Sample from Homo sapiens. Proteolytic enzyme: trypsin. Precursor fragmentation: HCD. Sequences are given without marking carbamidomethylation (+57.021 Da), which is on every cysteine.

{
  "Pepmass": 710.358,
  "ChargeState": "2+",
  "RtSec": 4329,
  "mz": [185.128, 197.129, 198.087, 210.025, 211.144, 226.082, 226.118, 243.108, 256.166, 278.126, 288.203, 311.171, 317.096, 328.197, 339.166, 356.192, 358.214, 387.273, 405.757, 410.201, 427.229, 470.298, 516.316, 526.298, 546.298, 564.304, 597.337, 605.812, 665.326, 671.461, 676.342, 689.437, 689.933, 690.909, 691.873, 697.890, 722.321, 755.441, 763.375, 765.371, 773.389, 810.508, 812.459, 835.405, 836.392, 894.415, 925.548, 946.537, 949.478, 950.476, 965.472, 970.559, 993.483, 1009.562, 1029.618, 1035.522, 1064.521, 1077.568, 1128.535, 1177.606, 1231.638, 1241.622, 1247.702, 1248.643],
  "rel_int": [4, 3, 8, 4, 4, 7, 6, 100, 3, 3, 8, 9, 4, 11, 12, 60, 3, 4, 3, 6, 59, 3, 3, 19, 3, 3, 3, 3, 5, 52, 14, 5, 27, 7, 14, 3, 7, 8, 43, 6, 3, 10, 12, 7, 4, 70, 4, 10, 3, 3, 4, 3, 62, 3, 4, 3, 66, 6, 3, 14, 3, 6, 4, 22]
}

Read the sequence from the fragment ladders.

The precursor's neutral mass is 1418.701 Da, given m/z 710.358 and charge 2+.

y series, read from the C-terminus, starting from water plus a proton (19.018):
y2 288.203: +269.185 = tentatively L/I + R, order unknown
y3 387.273: +99.070 = V
y4 516.316: +129.043 = E
y5 676.342: +160.026 = C(+57.02)
y6 763.375: +87.033 = S
y7 894.415: +131.040 = M
y8 993.483: +99.068 = V
y9 1064.521: +71.038 = A
y10 1177.606: +113.085 = L/I
y11 1248.643: +71.037 = A
From the final y ion to the whole peptide (MH+): 171.07 = tentatively G + N, order unknown

b series, read from the N-terminus, starting from a proton (1.007):
b2 243.108: +242.101 = tentatively N + Q, order unknown
b3 356.192: +113.084 = L/I
b4 427.229: +71.037 = A
b5 526.298: +99.069 = V

That gives [171.07]ALAVMSCEV[269.185]; these steps do not settle the rest. L stands for leucine or isoleucine, which have the same mass.

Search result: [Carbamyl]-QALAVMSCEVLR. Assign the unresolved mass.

171.07 = [Carbamyl]-Q (calculated 171.064)
269.185 = LR (calculated 269.185)
Peptide mass: 1418.701 Da (calculated).

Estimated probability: 0.99
Peak assignments:
288.20,y2
387.27,y3
516.32,y4
676.34,y5
763.38,y6
894.42,y7
993.48,y8
1064.52,y9
1177.61,y10
1248.64,y11
243.11,b2
356.19,b3
427.23,b4
526.30,b5
226.08,b2-NH3
339.17,b3-NH3
410.20,b4-NH3
328.20,a3
185.13,int(AL)
256.17,int(ALA)